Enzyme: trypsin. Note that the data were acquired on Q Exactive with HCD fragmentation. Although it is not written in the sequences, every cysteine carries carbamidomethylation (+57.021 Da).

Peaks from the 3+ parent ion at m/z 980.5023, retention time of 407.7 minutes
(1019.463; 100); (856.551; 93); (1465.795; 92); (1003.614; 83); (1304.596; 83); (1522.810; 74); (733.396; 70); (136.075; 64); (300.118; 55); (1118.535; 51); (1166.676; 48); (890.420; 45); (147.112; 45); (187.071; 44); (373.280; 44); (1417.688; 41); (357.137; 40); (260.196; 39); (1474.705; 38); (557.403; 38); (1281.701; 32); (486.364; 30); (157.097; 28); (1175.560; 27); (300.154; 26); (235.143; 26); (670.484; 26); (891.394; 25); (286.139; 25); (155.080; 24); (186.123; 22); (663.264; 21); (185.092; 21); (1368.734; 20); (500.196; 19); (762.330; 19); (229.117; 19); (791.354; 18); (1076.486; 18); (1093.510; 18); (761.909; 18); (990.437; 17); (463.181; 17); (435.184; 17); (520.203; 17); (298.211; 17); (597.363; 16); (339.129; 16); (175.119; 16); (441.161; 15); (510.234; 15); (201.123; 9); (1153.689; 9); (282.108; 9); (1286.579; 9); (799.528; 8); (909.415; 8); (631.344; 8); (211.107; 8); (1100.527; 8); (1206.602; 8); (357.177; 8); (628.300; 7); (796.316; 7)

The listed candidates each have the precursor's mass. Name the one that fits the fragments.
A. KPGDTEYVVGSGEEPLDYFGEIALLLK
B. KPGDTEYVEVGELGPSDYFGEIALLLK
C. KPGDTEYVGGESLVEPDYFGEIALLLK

B

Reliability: 99%
Fragment matches:
  1019.46 b9
  856.55 y8
  1465.80 y13
  1003.61 y9
  1304.60 b12
  1522.81 y14
  733.40 y13++
  136.08 imm Y
  300.12 internal-PSD
  1118.54 b10
  1166.68 y10
  890.42 b8
  147.11 y1
  187.07 internal-GE
  373.28 y3
  1417.69 b13
  357.14 internal-GPSD
  260.20 y2
  1474.71 b14
  557.40 y5
  1281.70 y11
  486.36 y4
  157.10 internal-VG
  1175.56 b11
  300.15 internal-GEL
  670.48 y6
  286.14 internal-EVG
  155.08 internal-PG
  663.26 internal-PGDTEY
  185.09 internal-PS
  1368.73 y12
  500.20 internal-PGDTE
  229.12 internal-VE
  791.35 b7
  761.91 y14++
  463.18 internal-PSDY
  298.21 internal-IAL
  510.23 b9++
  201.12 internal-VE-CO
  282.11 internal-PSD-H2O
  1286.58 b12-H2O
  799.53 y7
  211.11 internal-VE-H2O
  1100.53 b10-H2O
  357.18 internal-GELG
  628.30 b6